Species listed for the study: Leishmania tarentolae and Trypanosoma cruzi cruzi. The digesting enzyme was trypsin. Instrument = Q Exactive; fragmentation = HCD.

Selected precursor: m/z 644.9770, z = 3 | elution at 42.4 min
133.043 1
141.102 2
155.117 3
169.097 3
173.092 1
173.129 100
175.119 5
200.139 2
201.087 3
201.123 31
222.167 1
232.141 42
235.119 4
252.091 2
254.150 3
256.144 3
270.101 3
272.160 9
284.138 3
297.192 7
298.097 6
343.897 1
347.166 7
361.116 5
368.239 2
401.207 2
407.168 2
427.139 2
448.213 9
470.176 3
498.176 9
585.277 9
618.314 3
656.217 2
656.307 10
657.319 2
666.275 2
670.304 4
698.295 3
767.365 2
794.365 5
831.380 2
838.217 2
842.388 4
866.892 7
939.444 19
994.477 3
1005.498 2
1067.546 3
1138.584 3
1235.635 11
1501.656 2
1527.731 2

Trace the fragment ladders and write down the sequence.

Precursor m/z = 644.9770, charge = 3+, neutral mass = 1931.909 Da.

In the y series, reading runs from the C-terminus and begins at water plus a proton (19.018):
y1 175.119: +156.101 = R
y2 232.141: +57.022 = G
y3 347.166: +115.025 = a gap consistent with D
y4 448.213: +101.047 = T
y5 585.277: +137.064 = H
y6 656.307: +71.030 = A
y7 842.388: +186.081 = W
y8 939.444: +97.056 = P
y9 1067.546: +128.102 = K
y10 1138.584: +71.038 = A
y11 1235.635: +97.051 = P
The gap from the last y ion to the whole peptide (MH+) is 697.28, which corresponds to residues not identified by this step

b series, read from the N-terminus, starting from a proton (1.007):
b2 201.123: +200.116 = maybe L/I + S, or T + V; order not shown
b3 272.160: +71.037 = A
b4 401.207: +129.047 = E
b6 698.295: +297.088 = maybe C(+57.02) + H; order not shown
b 994.477: +296.182 = residues not identified by this step

What the steps support is [200.116]AE[297.088]PAKPWAHT[115.025]GR; they leave the rest open.

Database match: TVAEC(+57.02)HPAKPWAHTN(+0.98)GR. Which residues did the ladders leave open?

200.116 Da is TV, whose residues add up to 200.116.
297.088 Da is C(+57.02)H, whose residues add up to 297.090.
115.025 Da is N(+0.98), whose residues add up to 115.027.
Peptide mass: 1931.906 Da (calculated).

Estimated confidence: 99%
Matched peaks: y1 (175.119), y2 (232.141), y3 (347.166), y4 (448.213), y5 (585.277), y6 (656.307), y7 (842.388), y8 (939.444), y9 (1067.546), y10 (1138.584), y11 (1235.635), y11^2+ (618.314), y14^2+ (831.380), y15^2+ (866.892), b2 (201.123), b3 (272.160), b4 (401.207), b6 (698.295), b9 (994.477), y5-H2O^2+ (284.138), b3-H2O (254.150), a2 (173.129), internal-PA-CO (141.102), internal-PA (169.097), internal-AE-CO (173.092), internal-AK (200.139), internal-AE (201.087), internal-HP (235.119), internal-C(+57.02)H-CO (270.101), internal-PAK (297.192), internal-C(+57.02)H (298.097), internal-AEC(+57.02) (361.116), internal-EC(+57.02)H (427.139), internal-AEC(+57.02)H (498.176), imm C(cam) (133.043)